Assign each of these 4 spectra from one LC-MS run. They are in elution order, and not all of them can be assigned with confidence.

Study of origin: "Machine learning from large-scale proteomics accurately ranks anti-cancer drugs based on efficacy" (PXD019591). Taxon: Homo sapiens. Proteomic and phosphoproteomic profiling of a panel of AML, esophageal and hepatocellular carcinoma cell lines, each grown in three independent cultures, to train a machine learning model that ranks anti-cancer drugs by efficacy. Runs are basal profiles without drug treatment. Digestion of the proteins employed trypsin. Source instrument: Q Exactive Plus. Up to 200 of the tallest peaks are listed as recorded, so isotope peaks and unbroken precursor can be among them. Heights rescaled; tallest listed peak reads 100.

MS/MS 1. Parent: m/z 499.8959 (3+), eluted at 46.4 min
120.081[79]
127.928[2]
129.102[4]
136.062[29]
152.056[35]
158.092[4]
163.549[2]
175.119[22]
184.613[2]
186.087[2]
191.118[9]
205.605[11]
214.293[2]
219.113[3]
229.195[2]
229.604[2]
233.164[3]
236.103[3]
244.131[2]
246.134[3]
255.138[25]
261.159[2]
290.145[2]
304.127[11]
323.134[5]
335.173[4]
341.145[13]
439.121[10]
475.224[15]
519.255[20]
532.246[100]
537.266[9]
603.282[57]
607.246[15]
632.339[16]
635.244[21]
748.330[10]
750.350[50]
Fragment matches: imm F (120.081), y1-NH3 (158.092), y1 (175.119), internal GQ (186.087), internal FA-CO (191.118), internal FA (219.113), y4-NH3++ (229.604), internal IF-CO (233.164), a3 (244.131), internal IF (261.159), y2 (290.145), b4-H3PO4 (341.145), b4 (439.121), y4 (475.224), y5 (532.246), b6-H3PO4 (537.266), y6 (603.282), a6 (607.246), b6 (635.244), b7 (748.330), y7 (750.350)
Interpretation: PSSS[+79.9663]PVIFAGGQDR, 0.45; or PS[+79.9663]SSPVIFAGGQDR, 0.35; or PSS[+79.9663]SPVIFAGGQDR, 0.15
The fragments leave the site open.
Protein: Poly(rC)-binding protein 2 (PCBP2, Q15366)

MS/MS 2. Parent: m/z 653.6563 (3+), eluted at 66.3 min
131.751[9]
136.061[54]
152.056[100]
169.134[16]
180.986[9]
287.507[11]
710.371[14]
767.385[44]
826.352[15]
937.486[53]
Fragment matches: y6 (710.371), y7 (767.385), b8 (826.352), y9 (937.486)
Interpretation: QAPS[+79.9663]PPPAPVGLGSMAVFR, 0.60; or something unlisted, 0.40

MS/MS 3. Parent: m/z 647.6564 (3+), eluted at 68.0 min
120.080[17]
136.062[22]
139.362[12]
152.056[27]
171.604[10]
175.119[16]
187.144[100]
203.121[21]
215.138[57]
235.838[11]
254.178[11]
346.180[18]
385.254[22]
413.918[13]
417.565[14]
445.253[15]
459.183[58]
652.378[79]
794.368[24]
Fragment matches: imm F (120.080), y1 (175.119), a2 (187.144), b2 (215.138), b3 (346.180), y3 (385.254), b4 (445.253), y6-H3PO4 (652.378)
Interpretation: TIMVLFADQATPTS[+79.9663]PIR, 0.65; or TIMVLFADQATPT[+79.9663]SPIR, 0.15; or something unlisted, 0.20
The fragments leave the site open.

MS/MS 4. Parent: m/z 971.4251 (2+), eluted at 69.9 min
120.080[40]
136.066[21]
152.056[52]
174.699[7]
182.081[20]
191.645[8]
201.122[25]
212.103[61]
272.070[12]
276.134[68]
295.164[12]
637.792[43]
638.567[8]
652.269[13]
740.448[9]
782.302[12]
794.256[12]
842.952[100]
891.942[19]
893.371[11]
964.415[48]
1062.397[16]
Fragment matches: imm F (120.080), y1 (182.081), b2 (201.122), y2 (295.164), b12-H3PO4++ (637.792), b8-H3PO4 (893.371), b9-H3PO4 (964.415), b9 (1062.397)
Interpretation: SLPS[+79.9663]HMEEAPNVFQLY, 0.75; or S[+79.9663]LPSHMEEAPNVFQLY, 0.15
The fragments leave the site open.
Protein: Intermembrane lipid transfer protein VPS13D (VPS13D, Q5THJ4)